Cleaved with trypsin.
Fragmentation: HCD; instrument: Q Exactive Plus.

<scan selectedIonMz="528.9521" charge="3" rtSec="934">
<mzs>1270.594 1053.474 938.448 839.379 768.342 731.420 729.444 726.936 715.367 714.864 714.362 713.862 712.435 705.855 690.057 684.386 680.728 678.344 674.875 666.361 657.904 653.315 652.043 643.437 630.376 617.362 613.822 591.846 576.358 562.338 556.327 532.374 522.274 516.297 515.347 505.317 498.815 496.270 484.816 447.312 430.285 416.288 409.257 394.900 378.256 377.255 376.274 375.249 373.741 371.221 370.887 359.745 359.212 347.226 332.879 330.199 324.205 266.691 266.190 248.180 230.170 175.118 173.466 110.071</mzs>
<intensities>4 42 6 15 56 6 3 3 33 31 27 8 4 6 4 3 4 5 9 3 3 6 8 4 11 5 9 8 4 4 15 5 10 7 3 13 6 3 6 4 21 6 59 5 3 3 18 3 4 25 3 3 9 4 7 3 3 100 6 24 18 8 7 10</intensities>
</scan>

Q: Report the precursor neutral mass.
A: That works out to 1583.834 Da: (m/z − 1.00728) × 3.

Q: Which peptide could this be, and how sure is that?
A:
1. [+229.1629]-EYMDAVDK[+229.1629]R (secure)

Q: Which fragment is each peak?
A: y1 at 175.118, intact tag at 230.170, y2^2+ at 266.691, y3^2+ at 324.205, b1 at 359.212, y4^2+ at 373.741, y5^2+ at 409.257, y2-NH3 at 515.347, b2 at 522.274, y2 at 532.374, y8^2+ at 613.822, y3-NH3 at 630.376, b3 at 653.315, y4-NH3 at 729.444, b4 at 768.342, b5 at 839.379, b6 at 938.448, b7 at 1053.474

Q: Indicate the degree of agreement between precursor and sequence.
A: The theoretical m/z is 528.9534, which gives an error of -2.4 ppm.

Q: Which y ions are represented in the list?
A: y1, y2, y3, y4, y5 and y8.

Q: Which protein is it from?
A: Isocitrate dehydrogenase [NADP] (CTHT_0046180, G0S9K2, Chaetomium thermophilum), residues 462 to 470.

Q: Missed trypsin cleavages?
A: Yes, 1; the enzyme did not cut after K8.